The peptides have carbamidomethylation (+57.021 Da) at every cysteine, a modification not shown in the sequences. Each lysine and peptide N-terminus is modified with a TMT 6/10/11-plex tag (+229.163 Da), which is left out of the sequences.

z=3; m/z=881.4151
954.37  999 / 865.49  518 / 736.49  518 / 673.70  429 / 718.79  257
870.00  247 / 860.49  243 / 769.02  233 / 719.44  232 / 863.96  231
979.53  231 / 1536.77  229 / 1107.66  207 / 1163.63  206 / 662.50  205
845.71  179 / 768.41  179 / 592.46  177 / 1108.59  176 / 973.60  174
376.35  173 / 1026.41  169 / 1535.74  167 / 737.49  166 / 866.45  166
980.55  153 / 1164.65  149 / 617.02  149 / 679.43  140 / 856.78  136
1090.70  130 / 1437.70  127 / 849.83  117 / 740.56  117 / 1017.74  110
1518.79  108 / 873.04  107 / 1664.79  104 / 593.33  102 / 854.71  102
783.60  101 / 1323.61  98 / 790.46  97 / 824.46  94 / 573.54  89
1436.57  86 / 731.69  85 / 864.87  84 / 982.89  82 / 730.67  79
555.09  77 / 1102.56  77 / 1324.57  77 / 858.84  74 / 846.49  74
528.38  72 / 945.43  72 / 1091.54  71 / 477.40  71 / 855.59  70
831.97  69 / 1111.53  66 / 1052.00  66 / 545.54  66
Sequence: EGQWDCSACLVQNEGSS[Formyl]TK, 80%; else EGQWDCSACLVQNEGSST[Formyl]K, 5%
The doubt is over which residue is modified.
Measured neutral mass: 2641.223 Da
Annotated peaks, assuming the first: {"y1": 376.35, "y2": 477.40, "y3": 592.46, "y4": 679.43, "y5": 736.49, "y6": 865.49, "y7": 979.53, "y8": 1107.66, "y11²⁺": 740.56, "b8": 1163.63, "b9": 1323.61, "b9²⁺": 662.50, "b10": 1436.57, "b10²⁺": 718.79, "b11": 1535.74, "b11²⁺": 768.41, "b14²⁺": 954.37, "b15²⁺": 982.89, "b16²⁺": 1026.41, "y8-NH3": 1090.70, "b15-H2O²⁺": 973.60, "y5 13C": 737.49, "y6 13C": 866.45, "y7 13C": 980.55, "y8-NH3 13C": 1091.54, "y8 13C": 1108.59, "b8 13C": 1164.65, "b9 13C": 1324.57}

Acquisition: Source organism: Homo sapiens. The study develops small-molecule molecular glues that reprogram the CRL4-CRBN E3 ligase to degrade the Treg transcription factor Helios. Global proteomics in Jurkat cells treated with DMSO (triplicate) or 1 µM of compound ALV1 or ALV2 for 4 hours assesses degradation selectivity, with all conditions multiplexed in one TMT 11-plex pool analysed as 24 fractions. Sample details: run type: fraction series; strain: Jurkat; material: cells; health: T-cell acute lymphoblastic leukemia cell line; time: 4 hours; tmt channels: vehicle (DMSO) x3, ALV1 1 µM, ALV2 1 µM; fraction: 13. Digested with trypsin. Precursors were fragmented using CID; instrument: Orbitrap Fusion Lumos. Low-resolution MS/MS; allow 0.5 m/z on fragment masses.